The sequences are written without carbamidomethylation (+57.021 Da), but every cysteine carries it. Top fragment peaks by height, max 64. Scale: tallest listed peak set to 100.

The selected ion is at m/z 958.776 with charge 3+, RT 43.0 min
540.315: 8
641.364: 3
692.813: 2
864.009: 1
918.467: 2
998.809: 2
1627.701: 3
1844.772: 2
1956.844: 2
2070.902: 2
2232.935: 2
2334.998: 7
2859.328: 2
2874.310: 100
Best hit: [Acetyl]-ADKEEKPVGEEEDETDLNYTPPAQK
Conf.: weak
Peak assignments: 540.315 [y5], 641.364 [y6], 918.467 [y8], 1627.701 [b14], 1956.844 [b17], 2070.902 [b18], 2334.998 [b20], 2874.310 [precursor]

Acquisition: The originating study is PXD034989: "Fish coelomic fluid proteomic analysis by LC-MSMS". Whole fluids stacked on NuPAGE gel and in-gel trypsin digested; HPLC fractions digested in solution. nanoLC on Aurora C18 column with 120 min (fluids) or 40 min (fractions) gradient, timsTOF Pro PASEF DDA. Protease: trypsin. Which instrument? timsTOF Pro.